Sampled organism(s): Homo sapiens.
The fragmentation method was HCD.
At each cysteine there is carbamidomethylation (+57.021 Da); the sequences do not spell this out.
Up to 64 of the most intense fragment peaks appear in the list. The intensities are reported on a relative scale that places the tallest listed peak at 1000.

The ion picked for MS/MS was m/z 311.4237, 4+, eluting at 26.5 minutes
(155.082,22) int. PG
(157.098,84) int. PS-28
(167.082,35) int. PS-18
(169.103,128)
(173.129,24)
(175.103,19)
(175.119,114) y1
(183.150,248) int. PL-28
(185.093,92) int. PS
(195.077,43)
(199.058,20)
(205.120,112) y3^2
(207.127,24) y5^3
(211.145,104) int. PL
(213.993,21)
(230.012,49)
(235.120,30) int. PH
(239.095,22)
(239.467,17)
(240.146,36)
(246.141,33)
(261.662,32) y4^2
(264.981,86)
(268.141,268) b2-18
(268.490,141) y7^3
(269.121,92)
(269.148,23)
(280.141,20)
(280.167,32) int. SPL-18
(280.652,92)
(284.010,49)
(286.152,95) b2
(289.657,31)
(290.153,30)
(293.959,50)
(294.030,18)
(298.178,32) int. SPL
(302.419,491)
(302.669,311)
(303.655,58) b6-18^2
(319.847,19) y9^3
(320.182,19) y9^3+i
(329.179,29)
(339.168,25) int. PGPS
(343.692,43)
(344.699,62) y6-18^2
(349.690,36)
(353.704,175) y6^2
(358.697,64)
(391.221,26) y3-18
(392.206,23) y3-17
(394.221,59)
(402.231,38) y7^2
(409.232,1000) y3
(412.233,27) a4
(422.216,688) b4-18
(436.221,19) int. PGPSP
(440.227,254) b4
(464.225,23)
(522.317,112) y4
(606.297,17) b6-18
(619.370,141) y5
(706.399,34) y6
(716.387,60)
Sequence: ERPGPSPLPHR (high, 99%)
Molecular formula: C54H87N19O15
Error: +2.2 ppm
Bond coverage: 7 of 10
Source protein: U1 small nuclear ribonucleoprotein 70 kDa (SNRNP70, P08621)
Residues: 221-231
Organism: Homo sapiens
Neutral mass: 1241.666 Da
Residues the ladder does not order: E1-R2, P3-G4, P9-H10